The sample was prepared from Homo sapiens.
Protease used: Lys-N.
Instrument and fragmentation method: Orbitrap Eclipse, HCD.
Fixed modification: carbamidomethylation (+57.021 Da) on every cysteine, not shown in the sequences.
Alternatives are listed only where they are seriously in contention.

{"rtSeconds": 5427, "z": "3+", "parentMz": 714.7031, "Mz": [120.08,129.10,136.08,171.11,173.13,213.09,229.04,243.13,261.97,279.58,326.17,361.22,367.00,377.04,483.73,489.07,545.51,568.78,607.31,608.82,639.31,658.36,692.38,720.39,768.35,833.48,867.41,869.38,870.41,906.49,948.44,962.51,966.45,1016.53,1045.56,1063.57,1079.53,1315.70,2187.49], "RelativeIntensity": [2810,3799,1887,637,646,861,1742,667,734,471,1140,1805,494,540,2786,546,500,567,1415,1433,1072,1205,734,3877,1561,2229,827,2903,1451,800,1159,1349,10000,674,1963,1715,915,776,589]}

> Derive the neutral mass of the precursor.
Subtract 1.00728 from the m/z and multiply the result by 3: 2141.087 Da.

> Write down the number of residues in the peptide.
Peptide length = 18 residues.

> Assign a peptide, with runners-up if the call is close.
KDSYLILETLPTEYDSRV - 0.99

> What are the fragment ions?
136.08 imm Y
243.13 internal LE
361.22 y3
483.73 y8²⁺
607.31 b5
639.31 y5
720.39 b6
768.35 y6
833.48 b7
869.38 y7
906.49 y15²⁺
948.44 y8-H2O
962.51 b8
966.45 y8
1045.56 b9-H2O
1063.57 b9
1079.53 y9